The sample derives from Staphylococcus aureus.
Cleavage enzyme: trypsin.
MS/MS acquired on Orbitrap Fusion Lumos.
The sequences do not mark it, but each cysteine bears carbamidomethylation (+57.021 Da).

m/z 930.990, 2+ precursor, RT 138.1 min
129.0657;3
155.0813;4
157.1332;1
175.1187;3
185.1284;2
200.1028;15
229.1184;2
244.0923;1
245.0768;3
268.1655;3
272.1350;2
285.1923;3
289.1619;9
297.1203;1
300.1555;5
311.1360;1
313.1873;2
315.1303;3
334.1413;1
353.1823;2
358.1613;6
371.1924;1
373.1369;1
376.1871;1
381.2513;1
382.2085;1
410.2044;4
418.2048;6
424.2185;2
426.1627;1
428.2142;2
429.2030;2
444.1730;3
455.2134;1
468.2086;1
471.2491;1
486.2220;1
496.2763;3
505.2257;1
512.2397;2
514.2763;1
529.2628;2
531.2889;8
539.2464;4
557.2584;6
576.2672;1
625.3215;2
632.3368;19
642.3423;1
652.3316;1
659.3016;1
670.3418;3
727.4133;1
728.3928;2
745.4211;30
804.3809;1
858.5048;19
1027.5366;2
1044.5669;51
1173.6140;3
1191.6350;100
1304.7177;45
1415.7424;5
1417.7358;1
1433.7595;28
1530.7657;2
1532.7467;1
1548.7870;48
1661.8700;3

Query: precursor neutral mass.
Applying (m/z − 1.00728) × 2 yields 1859.965 Da.

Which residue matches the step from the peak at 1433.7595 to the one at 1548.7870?
The peaks are 115.0275 apart, matching aspartate (D) with residue mass 115.0269.

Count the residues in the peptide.
17 amino acid residues.

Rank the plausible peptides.
GAALDELFDAILTLENR
ID confidence: high

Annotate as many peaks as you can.
1191.6350,y_10
1044.5669,y_9
1548.7870,y_13
1304.7177,y_11
745.4211,y_6
1433.7595,y_12
858.5048,y_7
632.3368,y_5
200.1028,b_3
289.1619,y_2
531.2889,y_4
358.1613,internal LDE
418.2048,y_3
557.2584,b_6
300.1555,internal ALD
1415.7424,y_12-H2O
539.2464,b_6-H2O
410.2044,b_5-H2O
1661.8700,y_14
245.0768,internal DE
175.1187,y_1
285.1923,a_4
670.3418,b_7
129.0657,b_2
313.1873,b_4
529.2628,a_6
1027.5366,y_9-NH3
229.1184,internal LD
428.2142,b_5
728.3928,y_6-NH3
185.1284,internal AL
272.1350,y_2-NH3
244.0923,internal EN
157.1332,internal AL-CO
642.3423,a_7
652.3316,b_7-H2O
376.1871,internal LFD
371.1924,internal AALD
727.4133,y_6-H2O
514.2763,y_9-NH3^2
505.2257,internal DELF
334.1413,internal FDA

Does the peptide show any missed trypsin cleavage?
Missed sites: 0.

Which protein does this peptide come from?
His repressor (yerC, W8UWG3), residues 8 to 24; the same sequence is also encoded elsewhere (other genes: 1).

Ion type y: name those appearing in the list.
y1, y2, y3, y4, y5, y6, y7, y9, y10, y11, y12, y13 and y14.

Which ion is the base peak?
The m/z 1191.6350 peak is y_10, meaning the last 10 residues (FDAILTLENR), charge 1+.